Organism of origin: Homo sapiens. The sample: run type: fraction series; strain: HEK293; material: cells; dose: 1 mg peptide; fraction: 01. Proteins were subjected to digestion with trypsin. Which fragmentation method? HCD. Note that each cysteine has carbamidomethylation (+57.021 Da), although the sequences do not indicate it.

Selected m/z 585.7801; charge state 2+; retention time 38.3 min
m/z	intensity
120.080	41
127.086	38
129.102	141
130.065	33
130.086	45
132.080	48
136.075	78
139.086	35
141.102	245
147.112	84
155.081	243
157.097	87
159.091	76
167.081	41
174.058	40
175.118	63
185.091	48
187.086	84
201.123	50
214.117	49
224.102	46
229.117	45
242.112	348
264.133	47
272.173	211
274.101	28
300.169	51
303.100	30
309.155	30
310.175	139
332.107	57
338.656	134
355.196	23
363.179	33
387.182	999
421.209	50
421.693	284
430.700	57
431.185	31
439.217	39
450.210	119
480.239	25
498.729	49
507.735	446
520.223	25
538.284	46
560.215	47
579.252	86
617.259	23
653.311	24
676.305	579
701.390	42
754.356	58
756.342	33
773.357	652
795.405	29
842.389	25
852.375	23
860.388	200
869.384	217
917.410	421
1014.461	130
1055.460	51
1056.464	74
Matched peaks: 127.086 (int PG-28), 129.102 (a1), 155.081 (int PG), 157.097 (b1), 167.081 (int SP-18), 175.118 (y1), 185.091 (int SP), 224.102 (int PGS-18), 242.112 (int PGS), 338.656 (y6^2), 363.179 (y3), 387.182 (y7^2), 421.693 (y8-18^2), 430.700 (y8^2), 450.210 (y4), 498.729 (y10-18^2), 507.735 (y10^2), 579.252 (y5), 676.305 (y6), 773.357 (y7), 860.388 (y8), 917.410 (y9), 1014.461 (y10)
Match: [Carbamyl]-IPGSPPESMGR, 99%
PTMs: carbamylation on the N-terminus
Chemical formula: C48H79N15O17S
Calculated mass: 1169.5499 Da
Error: -3.6 ppm
Matched intensity: 68%
Bonds covered: 9 of 10
Order not fixed by the main ion series: M9-G10